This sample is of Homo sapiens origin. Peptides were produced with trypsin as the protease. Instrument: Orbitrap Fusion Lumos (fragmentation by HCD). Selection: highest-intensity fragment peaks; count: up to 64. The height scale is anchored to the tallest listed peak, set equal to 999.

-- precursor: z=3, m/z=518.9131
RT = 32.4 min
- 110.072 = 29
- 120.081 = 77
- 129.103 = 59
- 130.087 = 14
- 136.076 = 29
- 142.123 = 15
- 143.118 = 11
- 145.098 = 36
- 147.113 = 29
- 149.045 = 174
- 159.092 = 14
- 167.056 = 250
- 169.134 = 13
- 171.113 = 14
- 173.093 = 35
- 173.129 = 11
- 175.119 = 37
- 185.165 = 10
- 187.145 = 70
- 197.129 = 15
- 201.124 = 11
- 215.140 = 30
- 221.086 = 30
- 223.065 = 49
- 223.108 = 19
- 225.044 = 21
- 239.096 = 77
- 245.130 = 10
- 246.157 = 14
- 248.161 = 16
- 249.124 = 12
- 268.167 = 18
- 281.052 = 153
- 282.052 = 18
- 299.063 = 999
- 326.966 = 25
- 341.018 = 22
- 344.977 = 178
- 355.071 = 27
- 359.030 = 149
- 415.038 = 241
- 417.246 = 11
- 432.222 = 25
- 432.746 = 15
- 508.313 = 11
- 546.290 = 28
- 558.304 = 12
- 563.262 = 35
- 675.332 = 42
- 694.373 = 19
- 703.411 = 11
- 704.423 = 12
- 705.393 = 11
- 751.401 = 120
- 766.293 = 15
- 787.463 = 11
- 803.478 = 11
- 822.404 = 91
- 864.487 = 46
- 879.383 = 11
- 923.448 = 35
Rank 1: YHFNM[+15.9949]GLLMGEAR
Reliability: 90%
Modifications: oxidation on M5; Molecular formula: C68H103N19O19S2; Calculated monoisotopic mass: 1553.7119 Da; Error: +3.6 ppm; Bond coverage: 6 of 12; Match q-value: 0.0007; Protein: Glutamine--tRNA ligase (QARS1, P47897); Residues: 142-154; Species: Homo sapiens; Order not shown by the fragments: Y1-G6, G10-E11
Annotated peaks: 175.119 = y1; 246.157 = y2; 432.222 = y4; 563.262 = y5; 766.293 = b6; 879.383 = b7; 110.072 = H immonium; 120.081 = F immonium; 136.076 = Y immonium
Probable co-eluting peptide: LTFEELER, charge 2, m/z 518.77; its peaks: 215.140 = b2; 417.246 = y3; 546.290 = y4; 675.332 = y5; 822.404 = y6; 923.448 = y7